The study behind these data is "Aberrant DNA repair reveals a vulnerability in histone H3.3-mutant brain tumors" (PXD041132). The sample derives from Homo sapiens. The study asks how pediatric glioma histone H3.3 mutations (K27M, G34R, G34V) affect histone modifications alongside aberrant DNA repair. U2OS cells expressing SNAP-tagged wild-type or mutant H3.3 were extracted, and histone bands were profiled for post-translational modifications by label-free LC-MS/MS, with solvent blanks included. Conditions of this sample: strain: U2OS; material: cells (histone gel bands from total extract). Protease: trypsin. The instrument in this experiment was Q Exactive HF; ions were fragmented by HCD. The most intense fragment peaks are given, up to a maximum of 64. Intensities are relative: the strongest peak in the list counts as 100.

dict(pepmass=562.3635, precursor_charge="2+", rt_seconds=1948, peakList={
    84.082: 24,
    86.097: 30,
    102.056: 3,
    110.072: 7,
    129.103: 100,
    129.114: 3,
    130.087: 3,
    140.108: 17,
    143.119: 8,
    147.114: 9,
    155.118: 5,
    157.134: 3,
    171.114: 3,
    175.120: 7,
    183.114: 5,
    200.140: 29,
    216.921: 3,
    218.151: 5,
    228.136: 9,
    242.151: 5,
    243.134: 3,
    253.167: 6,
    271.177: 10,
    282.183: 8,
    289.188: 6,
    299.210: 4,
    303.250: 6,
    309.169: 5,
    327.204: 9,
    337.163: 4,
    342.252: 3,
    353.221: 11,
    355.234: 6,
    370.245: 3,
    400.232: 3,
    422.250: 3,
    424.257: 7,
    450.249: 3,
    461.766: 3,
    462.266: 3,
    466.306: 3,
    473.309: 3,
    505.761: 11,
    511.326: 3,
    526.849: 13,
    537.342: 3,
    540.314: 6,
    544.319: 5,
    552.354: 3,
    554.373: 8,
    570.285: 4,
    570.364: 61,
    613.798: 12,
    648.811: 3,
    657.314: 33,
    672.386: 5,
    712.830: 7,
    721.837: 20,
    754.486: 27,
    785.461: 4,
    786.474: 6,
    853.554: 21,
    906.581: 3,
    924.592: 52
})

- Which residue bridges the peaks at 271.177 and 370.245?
  The match is valine (V): gap 99.068, residue mass 99.068.

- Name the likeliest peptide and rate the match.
  #1 AKAVK[Propionyl]PK[Propionyl]AAK, fairly high, 90%

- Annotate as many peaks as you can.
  {"y1": 147.114, "y2": 218.151, "y3": 289.188, "y4": 473.309, "y5": 570.364, "y6": 754.486, "y7": 853.554, "y8": 924.592, "y9++": 526.849, "b2": 200.140, "b3": 271.177, "b4": 370.245, "b5": 554.373, "b8": 906.581, "y1-H2O": 129.103, "y1-NH3": 130.087, "b2-NH3": 183.114, "b3-H2O": 253.167, "b4-NH3": 353.221, "b5-NH3": 537.342, "a4": 342.252, "int AV-CO": 143.119, "int AV": 171.114, "int K[Propionyl]P": 282.183, "int KAV": 299.210, "int K[Propionyl]AA": 327.204, "int AVK[Propionyl]": 355.234, "int PK[Propionyl]AA": 424.257, "int K[Propionyl]PK[Propionyl]": 466.306, "immonium K-NH3": 84.082}